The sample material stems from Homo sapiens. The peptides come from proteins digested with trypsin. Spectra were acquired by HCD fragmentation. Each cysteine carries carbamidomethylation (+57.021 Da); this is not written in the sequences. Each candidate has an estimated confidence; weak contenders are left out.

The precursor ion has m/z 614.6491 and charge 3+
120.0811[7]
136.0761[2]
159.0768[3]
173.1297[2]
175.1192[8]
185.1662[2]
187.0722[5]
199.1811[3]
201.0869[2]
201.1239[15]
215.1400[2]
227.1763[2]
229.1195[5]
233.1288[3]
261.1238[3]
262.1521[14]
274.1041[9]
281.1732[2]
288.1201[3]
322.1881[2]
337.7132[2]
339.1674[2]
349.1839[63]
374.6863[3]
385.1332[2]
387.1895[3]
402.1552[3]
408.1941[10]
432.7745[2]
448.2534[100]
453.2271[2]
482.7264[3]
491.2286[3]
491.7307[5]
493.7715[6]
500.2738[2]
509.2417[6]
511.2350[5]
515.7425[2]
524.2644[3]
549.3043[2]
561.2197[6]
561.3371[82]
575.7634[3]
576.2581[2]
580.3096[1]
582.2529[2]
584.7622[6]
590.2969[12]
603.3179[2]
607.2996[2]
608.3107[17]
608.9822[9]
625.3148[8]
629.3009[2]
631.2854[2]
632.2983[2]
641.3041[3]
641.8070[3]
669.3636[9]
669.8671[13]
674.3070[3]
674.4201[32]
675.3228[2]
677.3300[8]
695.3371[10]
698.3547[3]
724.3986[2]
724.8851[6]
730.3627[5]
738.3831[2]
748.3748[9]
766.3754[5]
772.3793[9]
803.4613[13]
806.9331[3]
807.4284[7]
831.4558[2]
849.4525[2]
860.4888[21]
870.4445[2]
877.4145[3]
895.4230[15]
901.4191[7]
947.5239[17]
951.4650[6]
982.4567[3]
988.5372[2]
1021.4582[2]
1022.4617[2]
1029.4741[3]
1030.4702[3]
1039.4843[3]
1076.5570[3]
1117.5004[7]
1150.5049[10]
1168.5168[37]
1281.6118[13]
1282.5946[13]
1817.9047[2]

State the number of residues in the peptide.
17 residues long.

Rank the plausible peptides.
PYFTVSAESGELLVSSR
Match confidence: very strong

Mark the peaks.
ion	m/z
imm F	120.0811
imm Y	136.0761
internal SA	159.0768
internal TV-CO	173.1297
y1	175.1192
internal GE	187.0722
internal LL-CO	199.1811
internal AE	201.0869
internal TV	201.1239
internal LL	227.1763
a2	233.1288
b2	261.1238
y2	262.1521
internal ESG	274.1041
y5++	281.1732
internal SAE	288.1201
y6++	337.7132
y3	349.1839
internal VSAE	387.1895
b3	408.1941
y4	448.2534
b4-H2O	491.2286
b4	509.2417
y5	561.3371
b5-H2O	590.2969
b5	608.3107
p-NH3+++	608.9822
y6	674.4201
b6-H2O	677.3300
b6	695.3371
a7	738.3831
b7-H2O	748.3748
b7	766.3754
y7	803.4613
y8	860.4888
b8-H2O	877.4145
b8	895.4230
y9	947.5239
b9	982.4567
b10-H2O	1021.4582
b10-H2O isotope	1022.4617
b10	1039.4843
y10	1076.5570
b11-H2O	1150.5049
b11	1168.5168
b12	1281.6118

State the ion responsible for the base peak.
Ion: y4. m/z: 448.2534. Corresponds to the last 4 residues (VSSR), charge 1+.

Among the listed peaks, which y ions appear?
y1, y2, y3, y4, y5, y6, y7, y8, y9 and y10.